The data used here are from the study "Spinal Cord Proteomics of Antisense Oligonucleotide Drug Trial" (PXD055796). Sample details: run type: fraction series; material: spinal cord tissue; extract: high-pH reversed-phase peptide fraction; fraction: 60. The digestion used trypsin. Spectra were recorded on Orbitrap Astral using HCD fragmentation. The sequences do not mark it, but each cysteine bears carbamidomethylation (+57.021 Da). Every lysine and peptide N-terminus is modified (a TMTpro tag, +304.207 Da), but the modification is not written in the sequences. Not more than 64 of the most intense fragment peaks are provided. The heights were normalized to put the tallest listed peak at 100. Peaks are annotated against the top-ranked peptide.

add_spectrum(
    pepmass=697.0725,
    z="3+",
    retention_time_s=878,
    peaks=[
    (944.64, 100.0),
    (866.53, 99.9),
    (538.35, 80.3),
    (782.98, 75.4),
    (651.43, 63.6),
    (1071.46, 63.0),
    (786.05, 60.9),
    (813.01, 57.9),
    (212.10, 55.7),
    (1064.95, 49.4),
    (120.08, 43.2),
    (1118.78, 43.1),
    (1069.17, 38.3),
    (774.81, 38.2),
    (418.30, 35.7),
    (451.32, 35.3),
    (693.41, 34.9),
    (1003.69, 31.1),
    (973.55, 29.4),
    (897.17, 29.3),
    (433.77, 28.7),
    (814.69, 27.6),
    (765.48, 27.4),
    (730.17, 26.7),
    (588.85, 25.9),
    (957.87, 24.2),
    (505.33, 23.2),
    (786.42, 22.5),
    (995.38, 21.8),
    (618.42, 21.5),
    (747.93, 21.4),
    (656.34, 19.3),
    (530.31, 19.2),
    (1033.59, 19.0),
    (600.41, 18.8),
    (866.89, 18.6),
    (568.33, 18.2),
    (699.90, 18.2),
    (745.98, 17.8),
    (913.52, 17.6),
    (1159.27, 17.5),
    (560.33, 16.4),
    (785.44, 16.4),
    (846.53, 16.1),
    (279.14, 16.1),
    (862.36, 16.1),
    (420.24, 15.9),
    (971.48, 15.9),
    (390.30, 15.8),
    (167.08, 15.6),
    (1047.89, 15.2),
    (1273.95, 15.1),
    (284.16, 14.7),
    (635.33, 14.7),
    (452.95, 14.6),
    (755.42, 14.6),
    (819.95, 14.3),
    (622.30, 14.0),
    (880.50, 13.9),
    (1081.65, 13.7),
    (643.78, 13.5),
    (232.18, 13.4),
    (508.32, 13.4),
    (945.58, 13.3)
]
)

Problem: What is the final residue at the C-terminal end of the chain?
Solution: Lysine, symbol K.

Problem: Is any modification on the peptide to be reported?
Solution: No modification to report.

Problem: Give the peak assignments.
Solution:
mz,ion
866.53,b5
538.35,y2
651.43,y3
120.08,Imm-F
418.30,b1
451.32,y1
765.48,b4
505.33,b2
618.42,b3
600.41,b3-H2O
913.52,y5
390.30,a1
945.58,b6-H2O

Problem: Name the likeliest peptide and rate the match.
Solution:
1. LSIFTPNVMMISK, near certain